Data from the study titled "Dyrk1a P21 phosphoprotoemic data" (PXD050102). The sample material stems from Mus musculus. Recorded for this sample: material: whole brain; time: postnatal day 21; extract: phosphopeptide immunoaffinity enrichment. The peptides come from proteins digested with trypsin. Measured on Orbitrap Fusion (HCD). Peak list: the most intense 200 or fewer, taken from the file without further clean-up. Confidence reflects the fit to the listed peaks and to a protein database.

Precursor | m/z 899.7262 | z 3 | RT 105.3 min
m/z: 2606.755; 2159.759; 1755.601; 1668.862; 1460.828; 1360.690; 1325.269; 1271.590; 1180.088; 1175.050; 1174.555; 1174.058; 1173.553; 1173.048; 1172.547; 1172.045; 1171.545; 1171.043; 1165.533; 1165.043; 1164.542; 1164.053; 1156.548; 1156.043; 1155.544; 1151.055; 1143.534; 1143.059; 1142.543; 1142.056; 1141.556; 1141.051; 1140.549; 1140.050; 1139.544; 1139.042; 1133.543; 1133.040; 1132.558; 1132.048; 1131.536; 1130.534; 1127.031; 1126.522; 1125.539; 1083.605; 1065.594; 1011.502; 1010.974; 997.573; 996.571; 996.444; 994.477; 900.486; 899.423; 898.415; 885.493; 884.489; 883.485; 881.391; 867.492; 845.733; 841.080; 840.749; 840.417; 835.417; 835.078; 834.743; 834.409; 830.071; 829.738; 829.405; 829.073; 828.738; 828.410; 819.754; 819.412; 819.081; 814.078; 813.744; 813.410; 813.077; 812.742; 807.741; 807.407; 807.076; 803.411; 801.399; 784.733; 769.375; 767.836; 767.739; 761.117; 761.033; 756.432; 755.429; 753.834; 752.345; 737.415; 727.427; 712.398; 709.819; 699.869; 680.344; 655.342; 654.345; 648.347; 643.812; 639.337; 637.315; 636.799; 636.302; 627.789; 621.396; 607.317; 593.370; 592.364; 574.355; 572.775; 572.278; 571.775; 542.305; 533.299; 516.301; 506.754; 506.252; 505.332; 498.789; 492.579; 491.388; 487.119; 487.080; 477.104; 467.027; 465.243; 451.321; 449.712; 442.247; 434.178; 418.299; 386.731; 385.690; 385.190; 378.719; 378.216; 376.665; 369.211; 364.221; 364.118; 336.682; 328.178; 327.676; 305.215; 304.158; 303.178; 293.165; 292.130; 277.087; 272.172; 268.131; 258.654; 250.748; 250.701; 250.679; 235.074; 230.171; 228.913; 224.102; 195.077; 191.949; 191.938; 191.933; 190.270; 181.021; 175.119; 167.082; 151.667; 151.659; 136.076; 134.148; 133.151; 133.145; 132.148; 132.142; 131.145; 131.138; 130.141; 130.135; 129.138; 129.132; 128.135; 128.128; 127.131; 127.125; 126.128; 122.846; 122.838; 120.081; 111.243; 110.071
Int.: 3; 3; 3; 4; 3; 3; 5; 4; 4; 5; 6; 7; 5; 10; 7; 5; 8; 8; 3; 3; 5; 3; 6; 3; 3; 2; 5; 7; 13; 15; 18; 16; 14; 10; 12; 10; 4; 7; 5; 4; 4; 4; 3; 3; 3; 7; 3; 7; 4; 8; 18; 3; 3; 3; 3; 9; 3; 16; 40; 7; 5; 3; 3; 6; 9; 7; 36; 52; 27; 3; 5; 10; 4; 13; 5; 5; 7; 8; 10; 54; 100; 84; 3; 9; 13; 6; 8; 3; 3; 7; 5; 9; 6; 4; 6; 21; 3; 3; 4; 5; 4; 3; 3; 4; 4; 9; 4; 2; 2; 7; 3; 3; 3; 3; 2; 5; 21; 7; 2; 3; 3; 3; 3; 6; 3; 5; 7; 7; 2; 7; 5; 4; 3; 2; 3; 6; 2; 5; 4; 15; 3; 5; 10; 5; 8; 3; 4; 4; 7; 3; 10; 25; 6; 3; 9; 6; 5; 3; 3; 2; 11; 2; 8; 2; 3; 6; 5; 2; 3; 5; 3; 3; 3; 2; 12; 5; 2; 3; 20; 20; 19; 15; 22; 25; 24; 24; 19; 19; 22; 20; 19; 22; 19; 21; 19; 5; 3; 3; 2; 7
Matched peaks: [(175.119, "y1+ +R"), (303.178, "y2+ +Q"), (516.301, "y4+ +GR"), (258.654, "y4++"), (418.299, "b1+ +[TMTpro]-L"), (505.332, "b2+ +S"), (592.364, "b3+ +S"), (755.429, "b4+ +Y"), (883.485, "b5+ +Q"), (996.571, "b6+ +I"), (1083.605, "b7+ +S"), (293.165, "y5-H3PO4++"), (376.665, "y6-H3PO4++"), (434.178, "y7-H3PO4++"), (574.355, "b3-H2O+"), (737.415, "b4-H2O+"), (1065.594, "b7-H2O+"), (1668.862, "b12-CH4SO+"), (364.118, "SM[Oxidation]E internal"), (136.076, "imm. Y"), (305.215, "whole tag"), (126.128, "reporter"), (127.125, "reporter"), (127.131, "reporter"), (128.128, "reporter"), (128.135, "reporter"), (129.132, "reporter"), (129.138, "reporter"), (130.135, "reporter"), (130.141, "reporter"), (131.138, "reporter"), (131.145, "reporter"), (132.142, "reporter"), (132.148, "reporter"), (133.145, "reporter"), (133.151, "reporter"), (134.148, "reporter"), (593.370, "b3+ M+1"), (756.432, "b4+ M+1"), (884.489, "b5+ M+1"), (885.493, "b5+ M+2"), (997.573, "b6+ M+1")]
Possible identities:
1. [TMTpro]-LSSYQISM[Oxidation]EMLEDS[Phospho]S[Phospho]GRQR (confidence 80%)
2. [TMTpro]-LSSYQISMEM[Oxidation]LEDS[Phospho]S[Phospho]GRQR (confidence 20%)
Taxon: Mus musculus
Precursor neutral mass: 2696.157 Da